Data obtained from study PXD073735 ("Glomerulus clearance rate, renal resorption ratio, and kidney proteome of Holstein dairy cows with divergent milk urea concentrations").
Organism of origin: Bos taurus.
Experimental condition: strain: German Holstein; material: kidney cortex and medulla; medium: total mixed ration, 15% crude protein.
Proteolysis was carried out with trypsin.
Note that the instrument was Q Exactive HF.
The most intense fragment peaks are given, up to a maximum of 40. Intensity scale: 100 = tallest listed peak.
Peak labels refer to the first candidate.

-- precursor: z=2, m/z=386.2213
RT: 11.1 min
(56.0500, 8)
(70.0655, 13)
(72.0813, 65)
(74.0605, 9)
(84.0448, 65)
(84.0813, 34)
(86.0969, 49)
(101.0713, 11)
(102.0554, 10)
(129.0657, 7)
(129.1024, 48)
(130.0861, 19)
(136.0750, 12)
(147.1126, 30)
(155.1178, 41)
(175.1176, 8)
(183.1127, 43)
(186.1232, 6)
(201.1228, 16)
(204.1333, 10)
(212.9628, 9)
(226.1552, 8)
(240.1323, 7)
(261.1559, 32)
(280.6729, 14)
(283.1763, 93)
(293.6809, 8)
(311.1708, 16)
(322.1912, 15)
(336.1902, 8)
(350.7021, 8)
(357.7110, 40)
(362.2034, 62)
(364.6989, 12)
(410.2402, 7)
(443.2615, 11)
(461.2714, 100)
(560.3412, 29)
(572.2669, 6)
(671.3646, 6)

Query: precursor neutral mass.
(m/z − 1.00728) × 2 = 770.428 Da.

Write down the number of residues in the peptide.
Residues: 9.

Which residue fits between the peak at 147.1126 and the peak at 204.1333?
Delta = 57.0207; match: glycine (G) (residue mass 57.0215).

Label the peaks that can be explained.
y(1) +K = 147.1126; y(2) +G = 204.1333; y(3) +G = 261.1559; y(4) +T = 362.2034; y(5) +V = 461.2714; y(6) +V = 560.3412; y(6)^2+ = 280.6729; y(7)^2+ +T(-h2o) = 322.1912; y(8)^2+ +A = 357.7110; b(2) +GA = 129.0657; b(4) +T(-h2o)V = 311.1708; b(5) +V = 410.2402; y(1)-H2O = 129.1024; y(1)-NH3 = 130.0861; y(2)-H2O = 186.1232; y(5)-H2O = 443.2615; a(2) = 101.0713; a(4) = 283.1763; internal T(-h2o)V-CO = 155.1178; internal T(-h2o)V = 183.1127; internal VT = 201.1228; immonium V = 72.0813; immonium T = 74.0605; immonium K-NH3 = 84.0813

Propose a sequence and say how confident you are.
GAT(-h2o)VVTGGK [0.90]

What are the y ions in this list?
y1, y2, y3, y4, y5, y6, y7 and y8.

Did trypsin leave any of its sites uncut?
Zero.